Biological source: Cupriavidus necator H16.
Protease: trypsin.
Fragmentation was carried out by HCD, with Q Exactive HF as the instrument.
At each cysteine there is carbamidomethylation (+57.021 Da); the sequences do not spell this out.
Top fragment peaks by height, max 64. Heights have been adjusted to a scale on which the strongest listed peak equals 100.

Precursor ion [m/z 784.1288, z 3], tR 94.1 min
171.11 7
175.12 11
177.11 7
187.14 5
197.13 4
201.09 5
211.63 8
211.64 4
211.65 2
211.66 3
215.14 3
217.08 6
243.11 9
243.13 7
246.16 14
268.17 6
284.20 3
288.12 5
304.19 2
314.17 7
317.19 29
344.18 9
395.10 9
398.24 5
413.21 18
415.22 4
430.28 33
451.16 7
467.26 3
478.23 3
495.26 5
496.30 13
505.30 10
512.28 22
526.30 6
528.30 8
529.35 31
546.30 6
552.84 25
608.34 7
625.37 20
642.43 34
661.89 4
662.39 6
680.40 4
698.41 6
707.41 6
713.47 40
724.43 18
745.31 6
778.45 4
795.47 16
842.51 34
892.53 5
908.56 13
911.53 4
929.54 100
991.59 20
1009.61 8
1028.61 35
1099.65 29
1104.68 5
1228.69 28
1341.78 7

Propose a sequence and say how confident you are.
VANQVIVALTIEAVSEALVLAAR
Chance of being right: 99%

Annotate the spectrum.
[(171.11, "b2"), (175.12, "y1"), (187.14, "internal-LT-CO"), (197.13, "internal-LT-H2O"), (201.09, "internal-EA"), (215.14, "internal-LT"), (217.08, "internal-SE"), (243.11, "internal-NQ"), (243.13, "internal-IE"), (246.16, "y2"), (284.20, "internal-IVA"), (288.12, "internal-SEA"), (314.17, "internal-IEA"), (317.19, "y3"), (344.18, "internal-TIE"), (413.21, "b4"), (415.22, "internal-TIEA"), (430.28, "y4"), (495.26, "b5-NH3"), (512.28, "b5"), (529.35, "y5"), (608.34, "b6-NH3"), (625.37, "b6"), (642.43, "y6"), (662.39, "y13-H2O++"), (707.41, "b7-NH3"), (713.47, "y7"), (724.43, "b7"), (795.47, "b8"), (842.51, "y8"), (908.56, "b9"), (911.53, "y9-H2O"), (929.54, "y9"), (991.59, "b10-H2O"), (1009.61, "b10"), (1028.61, "y10"), (1099.65, "y11"), (1104.68, "b11-H2O"), (1228.69, "y12"), (1341.78, "y13")]

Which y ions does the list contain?
y1, y2, y3, y4, y5, y6, y7, y8, y9, y10, y11, y12 and y13.

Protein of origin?
2-hydroxy-3-oxopropionate reductase (H16_B0941, Q0K2P2), residues 174 to 196.

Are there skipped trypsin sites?
No.